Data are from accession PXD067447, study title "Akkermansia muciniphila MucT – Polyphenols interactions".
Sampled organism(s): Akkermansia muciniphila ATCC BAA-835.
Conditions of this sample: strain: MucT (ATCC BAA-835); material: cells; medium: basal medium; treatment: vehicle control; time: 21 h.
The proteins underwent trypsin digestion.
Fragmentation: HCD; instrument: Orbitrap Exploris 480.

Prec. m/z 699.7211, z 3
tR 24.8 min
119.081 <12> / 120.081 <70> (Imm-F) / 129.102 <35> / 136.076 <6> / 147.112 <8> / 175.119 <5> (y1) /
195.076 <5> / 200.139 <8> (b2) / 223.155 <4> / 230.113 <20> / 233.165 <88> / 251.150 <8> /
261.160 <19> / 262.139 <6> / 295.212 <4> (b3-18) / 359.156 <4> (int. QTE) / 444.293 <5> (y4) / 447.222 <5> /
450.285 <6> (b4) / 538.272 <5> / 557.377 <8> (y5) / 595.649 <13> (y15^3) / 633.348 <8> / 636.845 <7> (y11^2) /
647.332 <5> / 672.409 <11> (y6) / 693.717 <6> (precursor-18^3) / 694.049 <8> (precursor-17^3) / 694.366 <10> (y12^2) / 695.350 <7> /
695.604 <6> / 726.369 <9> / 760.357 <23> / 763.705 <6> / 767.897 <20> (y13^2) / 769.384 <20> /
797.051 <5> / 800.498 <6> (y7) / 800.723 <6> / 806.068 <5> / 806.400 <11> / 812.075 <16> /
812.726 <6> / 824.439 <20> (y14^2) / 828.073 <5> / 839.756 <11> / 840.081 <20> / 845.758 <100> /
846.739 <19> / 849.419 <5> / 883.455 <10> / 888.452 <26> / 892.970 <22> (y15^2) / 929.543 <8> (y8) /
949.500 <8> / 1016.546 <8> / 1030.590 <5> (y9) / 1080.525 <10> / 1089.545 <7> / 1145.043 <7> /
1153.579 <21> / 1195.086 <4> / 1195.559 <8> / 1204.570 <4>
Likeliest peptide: AKLHIFDNQTEKDLAVVR
Assignment confidence: near certain
Matched intensity: 28%
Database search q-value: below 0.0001
Observed mass: 2096.141 Da
Order taken from the database: A1-K2, N8-Q9, A15-V17
Probable co-eluting peptide: FITQEEIERINENYKKGQQNADK (4+), giving y1 (147.112) | b2 (261.160) | y2 (262.139) | y4 (447.222) | y7 (760.357) | y8 (888.452) | y9 (1016.546)